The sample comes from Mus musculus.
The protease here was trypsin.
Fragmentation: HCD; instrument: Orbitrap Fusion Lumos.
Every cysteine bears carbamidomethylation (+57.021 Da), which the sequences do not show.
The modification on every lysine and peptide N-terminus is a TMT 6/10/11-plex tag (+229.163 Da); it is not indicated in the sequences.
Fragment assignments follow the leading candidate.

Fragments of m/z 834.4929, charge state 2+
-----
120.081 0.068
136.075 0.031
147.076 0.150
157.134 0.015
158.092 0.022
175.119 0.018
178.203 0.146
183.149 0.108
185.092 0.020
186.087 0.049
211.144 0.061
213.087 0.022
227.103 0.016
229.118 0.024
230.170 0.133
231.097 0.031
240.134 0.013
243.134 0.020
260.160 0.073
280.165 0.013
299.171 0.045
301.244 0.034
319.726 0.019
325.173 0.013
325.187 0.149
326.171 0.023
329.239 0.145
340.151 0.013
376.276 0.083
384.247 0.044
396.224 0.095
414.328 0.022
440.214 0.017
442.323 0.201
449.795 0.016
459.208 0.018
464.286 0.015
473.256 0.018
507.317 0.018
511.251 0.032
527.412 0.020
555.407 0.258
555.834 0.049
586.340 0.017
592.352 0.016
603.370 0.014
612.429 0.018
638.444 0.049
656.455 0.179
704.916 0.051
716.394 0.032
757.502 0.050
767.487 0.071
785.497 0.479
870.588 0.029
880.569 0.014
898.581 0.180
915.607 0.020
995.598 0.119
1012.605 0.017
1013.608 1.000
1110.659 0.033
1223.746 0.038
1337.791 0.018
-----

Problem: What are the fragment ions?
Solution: 147.08 -> y1, 158.09 -> int(NA-CO), 183.15 -> int(PI-CO), 185.09 -> int(DP-CO), 186.09 -> int(NA), 211.14 -> int(PI), 213.09 -> int(DP), 229.12 -> int(ID), 230.17 -> intact tag, 231.10 -> int(TE), 243.13 -> y2-NH3, 260.16 -> y2, 299.17 -> int(INA), 301.24 -> a1, 325.19 -> int(PIN), 326.17 -> int(IDP), 329.24 -> b1, 396.22 -> int(PINA), 414.33 -> a2, 440.21 -> int(DPIN), 442.32 -> b2, 459.21 -> int(TEID), 527.41 -> a3, 555.41 -> b3, 638.44 -> b4-H2O, 656.46 -> b4, 757.50 -> a5, 767.49 -> b5-H2O, 785.50 -> b5, 870.59 -> a6, 880.57 -> b6-H2O, 898.58 -> b6, 995.60 -> b7-H2O, 1013.61 -> b7, 1110.66 -> b8, 1223.75 -> b9, 1337.79 -> b10

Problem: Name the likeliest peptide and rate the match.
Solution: VIITEIDPINALQ (high, 99%)

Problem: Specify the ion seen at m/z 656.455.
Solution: The ion b4 gives the peak at m/z 656.455; it corresponds to the first 4 residues (VIIT), charge 1+.

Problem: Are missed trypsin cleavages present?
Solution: Missed sites: 0.

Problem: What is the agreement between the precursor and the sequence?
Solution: Error +0.3 ppm vs. calculated m/z 834.4927.